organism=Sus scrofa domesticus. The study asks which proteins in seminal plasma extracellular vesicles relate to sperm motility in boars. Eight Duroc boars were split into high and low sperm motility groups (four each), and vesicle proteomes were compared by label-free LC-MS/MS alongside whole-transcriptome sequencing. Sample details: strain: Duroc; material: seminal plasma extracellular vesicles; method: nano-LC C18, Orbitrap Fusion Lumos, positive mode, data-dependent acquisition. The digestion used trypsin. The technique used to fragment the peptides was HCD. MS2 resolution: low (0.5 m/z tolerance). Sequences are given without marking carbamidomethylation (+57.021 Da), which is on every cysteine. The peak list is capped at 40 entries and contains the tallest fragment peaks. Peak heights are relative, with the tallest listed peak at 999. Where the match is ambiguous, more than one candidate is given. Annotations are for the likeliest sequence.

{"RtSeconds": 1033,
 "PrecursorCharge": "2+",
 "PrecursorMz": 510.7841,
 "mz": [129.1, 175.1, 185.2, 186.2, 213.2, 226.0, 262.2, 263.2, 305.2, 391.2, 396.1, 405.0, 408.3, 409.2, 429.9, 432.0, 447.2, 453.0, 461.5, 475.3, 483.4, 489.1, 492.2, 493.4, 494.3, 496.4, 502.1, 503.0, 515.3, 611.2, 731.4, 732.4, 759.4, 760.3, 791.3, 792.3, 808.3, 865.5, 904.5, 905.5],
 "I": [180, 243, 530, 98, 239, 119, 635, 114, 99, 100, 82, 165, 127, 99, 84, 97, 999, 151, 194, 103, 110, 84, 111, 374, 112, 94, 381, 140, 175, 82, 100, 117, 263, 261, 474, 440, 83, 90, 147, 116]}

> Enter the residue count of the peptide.
Peptide length = 9 residues.

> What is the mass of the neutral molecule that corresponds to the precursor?
Subtract 1.00728 from the m/z and multiply the result by 2: 1019.554 Da.

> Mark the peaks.
175.1: y1 | 262.2: y2 | 391.2: y3 | 808.3: y7 | 405.0: y7^2+ | 461.5: y8^2+ | 213.2: b2 | 759.4: b7 | 904.5: y8-NH3 | 185.2: a2 | 502.1: prec-H2O^2+

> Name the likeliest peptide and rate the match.
- VLGGFRESR (confidence 0.99)

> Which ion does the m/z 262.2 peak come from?
The signal at m/z 262.2 corresponds to y2, namely the last 2 residues (SR), charge 1+.

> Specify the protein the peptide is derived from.
Protein kinase C and casein kinase substrate in neurons 3 (PACSIN3, A0A4X1VLI6), residues 199 to 207; the same sequence is also encoded elsewhere (other genes: 3).

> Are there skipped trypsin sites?
The number of missed sites is 1: after R6.

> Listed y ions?
y1, y2, y3, y7 and y8.